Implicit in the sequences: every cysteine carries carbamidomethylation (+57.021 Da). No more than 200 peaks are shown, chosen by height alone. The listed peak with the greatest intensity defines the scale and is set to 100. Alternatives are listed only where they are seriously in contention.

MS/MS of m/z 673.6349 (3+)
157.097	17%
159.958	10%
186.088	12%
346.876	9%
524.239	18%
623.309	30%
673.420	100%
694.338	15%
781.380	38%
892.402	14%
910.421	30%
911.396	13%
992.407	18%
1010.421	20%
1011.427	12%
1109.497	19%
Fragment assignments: 524.239: y4, 623.309: y5, 781.380: y7, 910.421: y8, 186.088: b2, 1010.421: b9, 1109.497: b10, 892.402: y8-H2O, 992.407: b9-H2O, 1011.427: b9 isotope
Best hit: GQSYRDDSTVESAVDM(diox)VK (toss-up, 40%)
Precursor neutral mass: 2017.883 Da

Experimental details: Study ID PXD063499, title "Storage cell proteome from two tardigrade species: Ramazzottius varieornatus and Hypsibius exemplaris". Species in the dataset: Ramazzottius varieornatus and Hypsibius exemplaris. Experimental condition: material: storage cells; treatment: starved 48 h. Digestion: trypsin. Peptides were fragmented with HCD and the spectra were recorded on Orbitrap Exploris 480.